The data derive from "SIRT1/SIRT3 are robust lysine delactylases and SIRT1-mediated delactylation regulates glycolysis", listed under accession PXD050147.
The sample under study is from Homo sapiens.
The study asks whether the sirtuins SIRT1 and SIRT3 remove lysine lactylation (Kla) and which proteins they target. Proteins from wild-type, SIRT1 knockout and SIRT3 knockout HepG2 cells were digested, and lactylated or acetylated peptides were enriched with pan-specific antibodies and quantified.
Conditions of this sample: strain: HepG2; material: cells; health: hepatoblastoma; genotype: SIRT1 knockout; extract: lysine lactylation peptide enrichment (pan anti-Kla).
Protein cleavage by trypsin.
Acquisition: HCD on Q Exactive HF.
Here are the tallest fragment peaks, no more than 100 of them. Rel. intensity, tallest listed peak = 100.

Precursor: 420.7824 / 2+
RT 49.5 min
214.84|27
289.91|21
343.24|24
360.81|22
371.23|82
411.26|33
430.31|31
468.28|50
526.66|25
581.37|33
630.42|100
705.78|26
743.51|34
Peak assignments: 430.31 (y4), 630.42 (y5 +K[Lactyl]), 411.26 (b3 +LPK[Lactyl]), 468.28 (b4 +G), 581.37 (b5 +I), 371.23 (int(K[Lactyl]GI))
Leading candidate: LPK[Lactyl]GILK
ID confidence: low, 45%
Could also be: IPK[Lactyl]GILK (low, 45%)
Leucine and isoleucine cannot be told apart here.
Observed mass: 839.550 Da